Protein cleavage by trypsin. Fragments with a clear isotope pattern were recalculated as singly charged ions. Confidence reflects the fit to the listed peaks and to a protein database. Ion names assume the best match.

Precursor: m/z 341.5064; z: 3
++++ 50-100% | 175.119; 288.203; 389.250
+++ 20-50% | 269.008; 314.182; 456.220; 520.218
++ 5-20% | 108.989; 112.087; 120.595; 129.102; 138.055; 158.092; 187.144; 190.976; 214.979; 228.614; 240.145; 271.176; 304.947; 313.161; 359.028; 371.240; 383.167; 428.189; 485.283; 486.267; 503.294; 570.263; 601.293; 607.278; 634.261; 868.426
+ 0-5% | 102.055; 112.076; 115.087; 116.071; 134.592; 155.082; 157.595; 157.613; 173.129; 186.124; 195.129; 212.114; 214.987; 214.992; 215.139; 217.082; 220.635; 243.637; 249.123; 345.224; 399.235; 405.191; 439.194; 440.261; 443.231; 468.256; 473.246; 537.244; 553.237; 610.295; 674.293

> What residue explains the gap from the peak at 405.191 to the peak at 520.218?
Here the gap is 115.027, a match for aspartate (D) with its residue mass of 115.027.

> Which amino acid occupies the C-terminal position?
That is arginine (R).

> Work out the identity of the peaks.
175.119 (y1) | 288.203 (y2) | 389.250 (y3) | 195.129 (y3 2+) | 503.294 (y4) | 405.191 (b3) | 520.218 (b4) | 634.261 (b5) | 158.092 (y1-NH3) | 271.176 (y2-NH3) | 371.240 (y3-H2O) | 186.124 (y3-H2O 2+) | 485.283 (y4-H2O) | 486.267 (y4-NH3) | 243.637 (y4-NH3 2+) | 601.293 (y5-NH3) | 240.145 (b2-CH4SO) | 456.220 (b4-CH4SO) | 570.263 (b5-CH4SO) | 187.144 (int. TI-CO) | 215.139 (int. TI) | 217.082 (int. TD) | 112.087 (imm. R-NH3)

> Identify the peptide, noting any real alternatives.
M(ox)RTDNTIR
Chance of being right: 99%
Could also be: none in contention